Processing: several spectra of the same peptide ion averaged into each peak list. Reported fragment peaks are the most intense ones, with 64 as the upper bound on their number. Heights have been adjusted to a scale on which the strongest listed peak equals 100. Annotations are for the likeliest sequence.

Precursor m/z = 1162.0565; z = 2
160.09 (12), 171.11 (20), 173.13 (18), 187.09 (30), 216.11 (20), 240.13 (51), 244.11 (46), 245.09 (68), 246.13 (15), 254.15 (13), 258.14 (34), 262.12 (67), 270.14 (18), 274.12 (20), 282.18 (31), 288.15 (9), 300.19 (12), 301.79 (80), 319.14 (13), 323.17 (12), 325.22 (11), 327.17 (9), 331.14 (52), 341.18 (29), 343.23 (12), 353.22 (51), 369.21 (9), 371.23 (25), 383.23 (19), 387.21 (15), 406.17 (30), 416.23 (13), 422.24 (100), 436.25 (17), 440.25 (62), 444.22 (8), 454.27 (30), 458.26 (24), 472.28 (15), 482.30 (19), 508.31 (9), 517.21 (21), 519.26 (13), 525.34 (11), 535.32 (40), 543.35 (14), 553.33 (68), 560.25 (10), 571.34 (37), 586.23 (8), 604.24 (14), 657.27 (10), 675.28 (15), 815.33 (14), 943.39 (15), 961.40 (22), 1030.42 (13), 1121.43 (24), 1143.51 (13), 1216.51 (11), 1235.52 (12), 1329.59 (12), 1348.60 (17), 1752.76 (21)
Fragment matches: [(171.11, "b2"), (240.13, "b3-H2O"), (244.11, "y2-H2O"), (258.14, "b3"), (262.12, "y2"), (270.14, "internal SIS-H2O"), (288.15, "internal SIS"), (319.14, "y3"), (331.14, "internal SGW"), (343.23, "a4"), (353.22, "b4-H2O"), (371.23, "b4"), (387.21, "internal C(cam)LI"), (406.17, "y4"), (440.25, "b5-H2O"), (444.22, "internal ISGW"), (458.26, "b5"), (517.21, "internal PTSC(cam)A"), (519.26, "y5"), (543.35, "a6"), (553.33, "b6-H2O"), (571.34, "b6"), (604.24, "internal PTSC(cam)AS"), (1752.76, "y17")]
Peptide call: VASISLPTSC(cam)ASAGTQC(cam)LISGWG, 0.90
Share of listed intensity explained: 46%
Cleavages seen: 9 of 22
Order not shown by the fragments: V1-A2, P7-L18, W22-G23

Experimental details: Sampled organism(s): Escherichia coli. The technique used to fragment the peptides was HCD.